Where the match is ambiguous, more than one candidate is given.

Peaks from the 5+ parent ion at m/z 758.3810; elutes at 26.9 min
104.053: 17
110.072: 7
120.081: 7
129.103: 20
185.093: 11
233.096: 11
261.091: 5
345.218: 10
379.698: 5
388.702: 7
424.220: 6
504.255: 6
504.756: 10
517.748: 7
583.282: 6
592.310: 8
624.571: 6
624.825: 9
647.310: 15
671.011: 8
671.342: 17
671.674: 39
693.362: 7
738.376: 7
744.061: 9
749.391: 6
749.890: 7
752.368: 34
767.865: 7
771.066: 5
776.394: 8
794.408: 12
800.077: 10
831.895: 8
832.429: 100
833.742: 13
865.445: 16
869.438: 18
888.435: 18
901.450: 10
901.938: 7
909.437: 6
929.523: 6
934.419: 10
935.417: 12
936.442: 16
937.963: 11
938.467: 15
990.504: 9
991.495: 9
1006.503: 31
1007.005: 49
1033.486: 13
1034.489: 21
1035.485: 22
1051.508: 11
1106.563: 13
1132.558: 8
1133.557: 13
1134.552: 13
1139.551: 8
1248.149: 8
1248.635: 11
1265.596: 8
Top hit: KSQTFTTAADNQPSVSIHVLQGERPMASDNMTLGR (confidence 90%)
Modifications: none
Chemical formula: C158H259N49O55S2
Calculated monoisotopic mass: 3786.8418 Da
Mass error: +7.1 ppm
Backbone bonds with an ion: 15 of 34
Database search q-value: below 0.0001
Fragment annotation:
- y23^3, 832.43
- b19^2, 1007.01
- b19^3, 671.67
- y18^2, 1006.50
- b10-NH3 isotope, 1035.49
- b10-NH3, 1034.49
- y16^2, 888.44
- imm(M), 104.05
- y18^3, 671.34
- b8, 865.45
- b12^2, 647.31
- y17^2 isotope, 938.47
- b10-H2O, 1033.49
- y20^2, 1106.56
- b7, 794.41
- y17^2, 937.96
- internal PS, 185.09
- b10, 1051.51
- internal MT, 233.10
- y22^3, 800.08
- b5, 592.31
- b7-H2O, 776.39
- y23^2, 1248.15
- y15^2, 831.90
- imm(F), 120.08
- imm(H), 110.07
- b7-H2O^2, 388.70
- b10-NH3^2, 517.75
- y14^2, 767.87
- b6, 693.36
- b11^2, 583.28
- b8-H2O^2, 424.22
- b22^3, 771.07

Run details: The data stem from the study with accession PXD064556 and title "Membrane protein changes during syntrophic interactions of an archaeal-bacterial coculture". Species in the dataset: Nitratidesulfovibrio vulgaris str. Hildenborough and Methanococcus maripaludis S2. Sample conditions: material: whole cells; medium: CCMA medium, anaerobic, 37 °C; time: stationary phase. The peptides result from digestion with trypsin. Setup: Orbitrap Exploris 480, HCD.